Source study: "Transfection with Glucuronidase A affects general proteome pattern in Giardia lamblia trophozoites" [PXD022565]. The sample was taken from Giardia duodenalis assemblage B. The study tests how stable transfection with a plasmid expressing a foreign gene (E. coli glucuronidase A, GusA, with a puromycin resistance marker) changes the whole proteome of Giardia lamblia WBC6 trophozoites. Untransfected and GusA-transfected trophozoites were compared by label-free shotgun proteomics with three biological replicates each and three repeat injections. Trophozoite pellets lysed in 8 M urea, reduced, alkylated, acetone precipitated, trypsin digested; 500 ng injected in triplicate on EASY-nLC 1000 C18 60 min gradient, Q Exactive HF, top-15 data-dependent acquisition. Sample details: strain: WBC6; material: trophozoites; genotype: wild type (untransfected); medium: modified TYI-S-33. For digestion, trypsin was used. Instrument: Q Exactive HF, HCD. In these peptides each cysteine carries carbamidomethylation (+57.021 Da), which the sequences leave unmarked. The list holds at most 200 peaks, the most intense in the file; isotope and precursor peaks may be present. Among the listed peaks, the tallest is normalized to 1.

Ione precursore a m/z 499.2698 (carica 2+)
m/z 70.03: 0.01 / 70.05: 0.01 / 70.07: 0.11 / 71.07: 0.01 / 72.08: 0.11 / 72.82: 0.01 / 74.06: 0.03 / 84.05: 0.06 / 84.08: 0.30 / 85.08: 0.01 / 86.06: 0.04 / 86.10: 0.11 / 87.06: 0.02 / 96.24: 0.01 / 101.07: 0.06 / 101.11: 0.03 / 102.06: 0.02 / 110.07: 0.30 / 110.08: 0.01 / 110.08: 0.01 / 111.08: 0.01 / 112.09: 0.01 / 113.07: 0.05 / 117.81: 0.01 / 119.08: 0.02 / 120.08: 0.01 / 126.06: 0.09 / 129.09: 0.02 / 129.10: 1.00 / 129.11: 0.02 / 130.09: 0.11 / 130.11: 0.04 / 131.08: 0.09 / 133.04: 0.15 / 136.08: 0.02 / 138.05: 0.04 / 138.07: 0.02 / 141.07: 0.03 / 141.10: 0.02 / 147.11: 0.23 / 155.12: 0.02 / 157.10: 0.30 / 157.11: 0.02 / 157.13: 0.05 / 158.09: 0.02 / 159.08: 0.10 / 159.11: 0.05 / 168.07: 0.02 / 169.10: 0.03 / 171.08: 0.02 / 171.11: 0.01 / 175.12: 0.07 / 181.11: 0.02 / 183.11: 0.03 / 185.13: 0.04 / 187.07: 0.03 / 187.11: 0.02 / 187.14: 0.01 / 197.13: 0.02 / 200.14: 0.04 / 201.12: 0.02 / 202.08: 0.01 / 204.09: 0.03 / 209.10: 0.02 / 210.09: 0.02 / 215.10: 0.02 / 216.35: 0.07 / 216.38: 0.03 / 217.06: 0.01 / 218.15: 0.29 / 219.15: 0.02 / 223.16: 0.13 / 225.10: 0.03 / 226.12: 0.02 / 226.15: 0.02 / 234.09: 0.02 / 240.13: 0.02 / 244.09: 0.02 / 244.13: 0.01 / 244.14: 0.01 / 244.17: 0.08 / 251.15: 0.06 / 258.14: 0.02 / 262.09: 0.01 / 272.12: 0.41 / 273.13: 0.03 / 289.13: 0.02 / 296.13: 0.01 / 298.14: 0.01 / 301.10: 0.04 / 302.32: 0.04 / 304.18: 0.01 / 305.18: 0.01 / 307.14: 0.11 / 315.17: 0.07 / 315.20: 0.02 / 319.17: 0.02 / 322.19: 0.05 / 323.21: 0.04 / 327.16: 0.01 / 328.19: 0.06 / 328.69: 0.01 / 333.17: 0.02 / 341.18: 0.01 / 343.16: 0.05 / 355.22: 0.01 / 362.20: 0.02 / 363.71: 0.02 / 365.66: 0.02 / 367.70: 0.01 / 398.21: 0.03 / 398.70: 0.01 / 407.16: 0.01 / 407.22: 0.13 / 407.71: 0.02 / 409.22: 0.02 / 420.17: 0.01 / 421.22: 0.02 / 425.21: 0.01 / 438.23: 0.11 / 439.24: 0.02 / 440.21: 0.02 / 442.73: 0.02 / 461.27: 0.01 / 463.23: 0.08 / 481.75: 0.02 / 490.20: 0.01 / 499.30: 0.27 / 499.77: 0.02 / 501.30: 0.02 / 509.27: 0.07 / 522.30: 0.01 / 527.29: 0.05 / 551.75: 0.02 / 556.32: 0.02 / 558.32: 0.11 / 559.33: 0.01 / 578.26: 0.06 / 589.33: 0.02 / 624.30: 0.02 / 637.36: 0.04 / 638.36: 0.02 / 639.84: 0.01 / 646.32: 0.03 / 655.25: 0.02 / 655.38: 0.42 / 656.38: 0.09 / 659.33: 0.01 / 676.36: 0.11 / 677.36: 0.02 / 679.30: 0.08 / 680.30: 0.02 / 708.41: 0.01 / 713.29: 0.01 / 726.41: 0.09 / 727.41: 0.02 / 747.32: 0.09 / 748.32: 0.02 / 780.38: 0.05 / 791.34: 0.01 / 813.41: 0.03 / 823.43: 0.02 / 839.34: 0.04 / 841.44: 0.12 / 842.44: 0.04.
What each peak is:
m/z 70.07: immonium P
m/z 71.07: immonium P M+1
m/z 72.08: immonium V
m/z 84.08: immonium K-NH3
m/z 85.08: immonium K-NH3 M+1
m/z 101.11: immonium K
m/z 129.10: a2
m/z 130.09: y1-NH3
m/z 130.11: a2 M+1
m/z 141.10: internal-AP-CO
m/z 147.11: y1
m/z 157.10: b2
m/z 169.10: internal-AP
m/z 187.07: internal-DA
m/z 187.11: internal-VD-CO
m/z 200.14: y2-H2O
m/z 201.12: y2-NH3
m/z 215.10: internal-VD
m/z 218.15: y2
m/z 219.15: y2 M+1
m/z 226.15: internal-PK
m/z 244.13: a3
m/z 272.12: b3
m/z 273.13: b3 M+1
m/z 315.17: y3-H2O
m/z 323.21: internal-PPK
m/z 328.19: y6 2+
m/z 328.69: y6 2+ M+1
m/z 333.17: y3
m/z 341.18: internal-PKD
m/z 343.16: b4
m/z 363.71: y7 2+
m/z 421.22: y8 2+
m/z 438.23: internal-PPKD
m/z 439.24: internal-PPKD M+1
m/z 440.21: b5
m/z 461.27: y4
m/z 509.27: internal-PPKDA
m/z 558.32: y5
m/z 559.33: y5 M+1
m/z 637.36: y6-H2O
m/z 638.36: y6-H2O M+1
m/z 655.38: y6
m/z 656.38: y6 M+1
m/z 708.41: y7-H2O
m/z 726.41: y7
m/z 780.38: b8
m/z 823.43: y8-H2O
m/z 841.44: y8
m/z 842.44: y8 M+1
Top hit: GVDAPPKDAK
Match probability: 99%
Calculated mass: 996.5240 Da; Error: +1.0 ppm; Cleavages seen: 8 of 9; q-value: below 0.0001; Precursor neutral mass: 996.525 Da; Stretches of unproven order: G1-V2
Likely also present: GTCTDGVCK (2+), giving b2 159.08, y2 307.14, y4 463.23, y5 578.26, y6 679.30, y7 839.34